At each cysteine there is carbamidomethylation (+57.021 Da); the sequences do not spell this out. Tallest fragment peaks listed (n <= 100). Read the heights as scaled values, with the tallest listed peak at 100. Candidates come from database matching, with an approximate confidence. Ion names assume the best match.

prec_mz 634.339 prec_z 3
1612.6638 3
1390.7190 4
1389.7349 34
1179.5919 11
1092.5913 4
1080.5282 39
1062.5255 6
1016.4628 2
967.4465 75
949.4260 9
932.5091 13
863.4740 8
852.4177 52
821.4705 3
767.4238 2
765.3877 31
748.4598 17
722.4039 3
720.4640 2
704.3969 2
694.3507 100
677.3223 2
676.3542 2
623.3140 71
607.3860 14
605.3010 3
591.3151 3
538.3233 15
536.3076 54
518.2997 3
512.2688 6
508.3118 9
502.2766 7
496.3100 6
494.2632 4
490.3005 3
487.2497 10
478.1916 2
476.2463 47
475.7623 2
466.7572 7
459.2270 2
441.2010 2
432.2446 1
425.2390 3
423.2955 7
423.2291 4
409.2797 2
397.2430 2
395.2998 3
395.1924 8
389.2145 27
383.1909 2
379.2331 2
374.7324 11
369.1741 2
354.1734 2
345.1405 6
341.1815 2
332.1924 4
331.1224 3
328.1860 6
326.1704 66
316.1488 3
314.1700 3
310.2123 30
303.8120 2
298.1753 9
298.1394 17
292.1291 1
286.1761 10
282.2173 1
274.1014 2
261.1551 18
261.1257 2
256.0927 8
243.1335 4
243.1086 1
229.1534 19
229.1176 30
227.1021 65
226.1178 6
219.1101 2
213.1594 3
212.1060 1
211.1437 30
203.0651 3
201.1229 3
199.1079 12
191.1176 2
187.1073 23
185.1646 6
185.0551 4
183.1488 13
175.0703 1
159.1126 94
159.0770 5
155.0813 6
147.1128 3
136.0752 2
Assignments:
y1	147.1128
int SA	159.0770
a2	159.1126
int DS-CO	175.0703
int PL-CO	183.1488
int DS-H2O	185.0551
int LV-CO	185.1646
b2	187.1073
int AF-CO	191.1176
int PE-CO	199.1079
int EV-CO	201.1229
int DS	203.0651
int PL	211.1437
int LV	213.1594
int AF	219.1101
int PE	227.1021
int EV	229.1176
int GAN	243.1086
int DSA-H2O	256.0927
y2	261.1551
int DSA	274.1014
int FSG	292.1291
int IDS-H2O	298.1394
int VPL	310.2123
int IDS	316.1488
int VPE	326.1704
int VID	328.1860
y3	332.1924
int DSAA	345.1405
y4	389.2145
b4-H2O	395.1924
int VPLV	409.2797
int PLVI	423.2955
int VPEV	425.2390
y5	476.2463
b5-H2O	494.2632
b5	512.2688
int PEVPL	536.3076
int PLVID	538.3233
b6-H2O	591.3151
y6-H2O	605.3010
y6	623.3140
y7-NH3	677.3223
y7	694.3507
b7-H2O	704.3969
b7	722.4039
y8	765.3877
b8	821.4705
y9	852.4177
y10-H2O	949.4260
y10	967.4465
y11-H2O	1062.5255
y11	1080.5282
y12	1179.5919
y14	1389.7349
Proposed sequence: SVPEVPLVIDSAAFSGANK (0.98)
Mods: none
Molecular formula: C85H137N21O28
Theoretical neutral mass: 1899.9942 Da
Share of listed intensity explained: 83%
Protein match: Large ribosomal subunit protein uL4 C-terminal domain-containing protein (SMACR_02606, A0A8S9A057)
Observed mass: 1899.995 Da
Order not fixed by the main ion series: S1-V2, P3-V5, P6-L7

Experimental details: The sample was sourced from Sordaria macrospora. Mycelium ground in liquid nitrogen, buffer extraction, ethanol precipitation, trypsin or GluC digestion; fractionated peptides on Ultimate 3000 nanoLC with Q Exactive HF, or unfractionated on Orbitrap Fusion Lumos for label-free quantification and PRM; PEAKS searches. Experimental condition: strain: R19027 (wild type); genotype: wild type; genome: PRJNA391581; material: mycelium; time: 7 days; medium: BMM liquid medium; method: trypsin digestion, pH 8. The sample was digested using trypsin.